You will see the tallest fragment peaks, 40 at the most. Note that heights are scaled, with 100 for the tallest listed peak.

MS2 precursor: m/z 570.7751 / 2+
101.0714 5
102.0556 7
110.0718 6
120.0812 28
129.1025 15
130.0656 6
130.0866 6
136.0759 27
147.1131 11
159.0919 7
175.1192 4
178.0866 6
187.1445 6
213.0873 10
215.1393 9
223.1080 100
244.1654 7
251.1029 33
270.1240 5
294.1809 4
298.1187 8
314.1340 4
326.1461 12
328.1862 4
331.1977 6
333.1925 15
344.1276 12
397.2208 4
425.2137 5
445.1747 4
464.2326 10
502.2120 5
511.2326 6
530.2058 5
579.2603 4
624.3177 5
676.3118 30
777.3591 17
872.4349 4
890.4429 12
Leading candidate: SYLTPDMWK [0.99]
Calculated monoisotopic mass: 1139.5321 Da
Explained intensity: 72%
Bond coverage: 7 of 8
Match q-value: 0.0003
From protein: Small ribosomal subunit protein uS5 (LOC116291172, A0A6P8HCJ6)
Location: 233-241
Specificity: one end was not made by the enzyme
Order not shown by the fragments: S1-Y2
Fragment ions:
101.0714 5 unknown
102.0556 7 unknown
110.0718 6 unknown
120.0812 28 unknown
129.1025 15 y1-H2O
130.0656 6 unknown
130.0866 6 y1-NH3
136.0759 27 immonium Y
147.1131 11 y1
159.0919 7 immonium W
175.1192 4 unknown
178.0866 6 unknown
187.1445 6 int(LT-CO)
213.0873 10 int(PD)
215.1393 9 int(LT)
223.1080 100 a2
244.1654 7 unknown
251.1029 33 b2
270.1240 5 unknown
294.1809 4 unknown
298.1187 8 unknown
314.1340 4 int(TPD)
326.1461 12 unknown
328.1862 4 unknown
331.1977 6 unknown
333.1925 15 y2
344.1276 12 int(PDM)
397.2208 4 unknown
425.2137 5 unknown
445.1747 4 int(TPDM)
464.2326 10 y3
502.2120 5 unknown
511.2326 6 unknown
530.2058 5 int(PDMW)
579.2603 4 y4
624.3177 5 unknown
676.3118 30 y5
777.3591 17 y6
872.4349 4 y7-H2O
890.4429 12 y7

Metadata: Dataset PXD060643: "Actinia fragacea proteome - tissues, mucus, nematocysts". The sample was sourced from Actinia fragacea. Sample conditions: extract: SDT buffer protein extract, trypsin digest. The protease used was trypsin. Fragmentation was carried out by HCD, with Q Exactive HF as the instrument.